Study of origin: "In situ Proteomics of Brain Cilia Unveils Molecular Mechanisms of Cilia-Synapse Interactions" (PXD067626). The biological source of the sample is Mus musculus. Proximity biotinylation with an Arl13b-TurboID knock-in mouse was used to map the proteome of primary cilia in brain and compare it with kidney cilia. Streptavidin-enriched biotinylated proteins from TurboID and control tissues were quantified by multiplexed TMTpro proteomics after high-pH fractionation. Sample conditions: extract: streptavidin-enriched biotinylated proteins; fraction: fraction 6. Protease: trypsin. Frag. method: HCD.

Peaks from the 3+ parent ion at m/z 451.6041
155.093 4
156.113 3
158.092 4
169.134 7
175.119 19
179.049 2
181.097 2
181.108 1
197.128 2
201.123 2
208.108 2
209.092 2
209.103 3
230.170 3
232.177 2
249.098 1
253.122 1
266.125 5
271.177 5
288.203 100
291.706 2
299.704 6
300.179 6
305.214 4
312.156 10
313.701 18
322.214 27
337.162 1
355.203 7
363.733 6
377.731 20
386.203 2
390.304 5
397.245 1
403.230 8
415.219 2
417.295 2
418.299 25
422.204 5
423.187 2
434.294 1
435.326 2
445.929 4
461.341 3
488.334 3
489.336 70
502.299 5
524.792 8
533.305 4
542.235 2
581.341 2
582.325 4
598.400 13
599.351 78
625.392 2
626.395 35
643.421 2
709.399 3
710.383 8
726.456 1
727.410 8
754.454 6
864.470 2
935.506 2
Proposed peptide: (tmtpro)-LAHQPVDLR [99%]
PTMs: a TMTpro tag on the N-terminus; Molecular formula: C54[13C]7H102N16[15N]2O16; Theoretical neutral mass: 1351.7897 Da; Intensity explained: 85%; Protein match: Autophagy-related protein 2 homolog B (Atg2b, Q80XK6); Position in protein: 1979-1987; Organism: Mus musculus
Marked peaks: 158.092 y1-17, 169.134 internal PV-28, 175.119 y1, 181.108 internal AH-28, 197.128 internal PV, 209.103 internal AH, 266.125 internal HQ, 271.177 y2-17, 288.203 y2, 300.179 y5^2, 305.214 tag ion, 312.156 internal PVD, 313.701 b3^2, 337.162 internal AHQ, 355.203 y6-18^2, 377.731 b4^2, 386.203 y3-17, 390.304 a1, 403.230 y3, 418.299 b1, 445.929 p-17^3, 461.341 a2, 489.336 b2, 502.299 y4, 524.792 b7-17^2, 533.305 b7^2, 581.341 y5-18, 582.325 y5-17, 598.400 a3, 599.351 y5, 626.395 b3, 709.399 y6-18, 710.383 y6-17, 726.456 a4, 727.410 y6, 754.454 b4, 864.470 y7, 935.506 y8